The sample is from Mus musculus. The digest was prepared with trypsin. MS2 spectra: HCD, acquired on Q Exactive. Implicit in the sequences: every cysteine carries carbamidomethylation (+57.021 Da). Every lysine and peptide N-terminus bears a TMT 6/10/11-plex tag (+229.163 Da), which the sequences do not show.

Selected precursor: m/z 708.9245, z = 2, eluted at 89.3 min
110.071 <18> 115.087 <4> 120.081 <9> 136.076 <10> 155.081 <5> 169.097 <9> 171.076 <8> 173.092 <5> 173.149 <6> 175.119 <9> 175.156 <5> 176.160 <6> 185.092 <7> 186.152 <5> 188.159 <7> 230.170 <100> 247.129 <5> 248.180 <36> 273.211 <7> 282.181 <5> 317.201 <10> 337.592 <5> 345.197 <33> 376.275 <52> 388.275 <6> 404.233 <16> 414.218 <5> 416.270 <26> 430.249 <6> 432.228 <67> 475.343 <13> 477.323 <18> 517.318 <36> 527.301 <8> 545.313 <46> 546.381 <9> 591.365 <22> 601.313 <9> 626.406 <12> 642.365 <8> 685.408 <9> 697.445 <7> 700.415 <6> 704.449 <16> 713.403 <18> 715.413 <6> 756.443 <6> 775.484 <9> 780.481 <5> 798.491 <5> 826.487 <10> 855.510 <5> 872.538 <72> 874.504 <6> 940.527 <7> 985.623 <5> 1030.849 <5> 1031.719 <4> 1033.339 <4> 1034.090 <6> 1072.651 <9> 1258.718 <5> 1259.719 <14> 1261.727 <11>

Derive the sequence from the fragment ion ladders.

The precursor ion (m/z 708.9245, charge 2+) has a neutral mass of 1415.834 Da.

y series, reading in from the C-terminus, initial value water plus a proton (19.018):
y1 376.275: +357.257 = K(+229.16)
y2 477.323: +101.048 = T
y3 591.365: +114.042 = N
y4 704.449: +113.084 = L/I
y5 775.484: +71.035 = A
y6 872.538: +97.054 = P
y7 985.623: +113.085 = L/I
y8 1072.651: +87.028 = S
Delta mass, final y ion to intact peptide (MH+): 344.19 = D with the terminal +229.16

From the N-terminus, the b series, with one proton (1.007) as its origin:
b1 345.197: +344.190 = D with the terminal +229.16
b2 432.228: +87.031 = S
b3 545.313: +113.085 = L/I
b4 642.365: +97.052 = P
b5 713.403: +71.038 = A
b6 826.487: +113.084 = L/I
b7 940.527: +114.040 = N
Gap between the last b ion and the whole peptide (MH+, less water): 458.30 = a gap, perhaps K(+229.16) + T

Spectrum assigned to DSLPALNTK (calc. 1415.839 Da). Note that the steps do not separate L from I.

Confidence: 99%
Peak annotations: int PA = 169.10 | cleaved tag = 230.17 | int LPA = 282.18 | a1 = 317.20 | b1 = 345.20 | y1 = 376.28 | a2 = 404.23 | b2-H2O = 414.22 | b2 = 432.23 | y2 = 477.32 | a3 = 517.32 | b3-H2O = 527.30 | b3 = 545.31 | y3 = 591.37 | b4 = 642.37 | a5 = 685.41 | p-NH3^2 = 700.42 | y4 = 704.45 | b5 = 713.40 | y5 = 775.48 | a6 = 798.49 | b6 = 826.49 | y6-NH3 = 855.51 | y6 = 872.54 | b7 = 940.53 | y7 = 985.62 | y8 = 1072.65